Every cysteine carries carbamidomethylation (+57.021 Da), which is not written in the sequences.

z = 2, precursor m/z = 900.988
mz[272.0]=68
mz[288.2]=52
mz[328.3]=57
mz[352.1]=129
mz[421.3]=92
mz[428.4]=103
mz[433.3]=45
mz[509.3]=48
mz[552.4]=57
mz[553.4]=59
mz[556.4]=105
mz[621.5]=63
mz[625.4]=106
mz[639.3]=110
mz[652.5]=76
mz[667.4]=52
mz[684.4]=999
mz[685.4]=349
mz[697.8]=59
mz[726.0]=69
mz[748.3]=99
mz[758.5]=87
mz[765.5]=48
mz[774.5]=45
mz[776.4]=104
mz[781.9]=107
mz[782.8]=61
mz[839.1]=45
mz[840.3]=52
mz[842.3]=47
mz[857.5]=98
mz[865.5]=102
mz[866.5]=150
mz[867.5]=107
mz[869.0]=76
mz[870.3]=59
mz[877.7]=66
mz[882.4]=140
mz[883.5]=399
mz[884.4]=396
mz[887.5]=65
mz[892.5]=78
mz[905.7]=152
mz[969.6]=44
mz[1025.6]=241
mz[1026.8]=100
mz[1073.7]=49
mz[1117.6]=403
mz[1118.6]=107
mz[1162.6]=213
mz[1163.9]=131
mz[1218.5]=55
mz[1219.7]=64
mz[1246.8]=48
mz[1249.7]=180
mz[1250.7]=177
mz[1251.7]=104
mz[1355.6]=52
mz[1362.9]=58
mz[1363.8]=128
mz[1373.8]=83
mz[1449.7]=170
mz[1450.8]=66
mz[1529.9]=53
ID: THLSLSHEPDKKGVPR
Posterior probability: 99%
Matched intensity: 60% | Bonds covered: 11 of 15 | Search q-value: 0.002 | Protein match: Monofunctional C1-tetrahydrofolate synthase, mitochondrial (Mthfd1l, Q3V3R1) | Position in protein: 909-924
Interpreted peaks:
272.0  y2
352.1  b3
421.3  b4-H2O
428.4  y4
552.4  b5
556.4  y5
621.5  b6-H2O
625.4  y11++
639.3  b6
667.4  y6-NH3
684.4  y6
685.4  y6 isotope
748.3  a7
758.5  b7-H2O
776.4  b7
781.9  y14++
887.5  b8-H2O
905.7  b8
1025.6  y9
1117.6  b10
1118.6  b10 isotope
1162.6  y10
1249.7  y11
1250.7  y11 isotope
1355.6  b12-H2O
1362.9  y12
1373.8  b12
1449.7  y13
1450.8  y13 isotope
1529.9  b14

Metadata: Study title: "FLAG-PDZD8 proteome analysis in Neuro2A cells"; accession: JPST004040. The specimen is from Mus musculus. The study identifies proteins that co-purify with PDZD8 in mouse Neuro2A neuroblastoma cells. FLAG-PDZD8 complexes were immunopurified from cells stably expressing FLAG-PDZD8 or a control vector, separated by SDS-PAGE, and analysed by shotgun proteomics. Peptides found in the control were subtracted from those in the FLAG-PDZD8 sample. Conditions of this sample: strain: Neuro2A; material: cells; extract: anti-FLAG immunoprecipitate, SDS-PAGE gel. Enzymatic digestion was performed using trypsin. These spectra were measured on LTQ Orbitrap. Expect fragment mass errors of up to 0.5 m/z.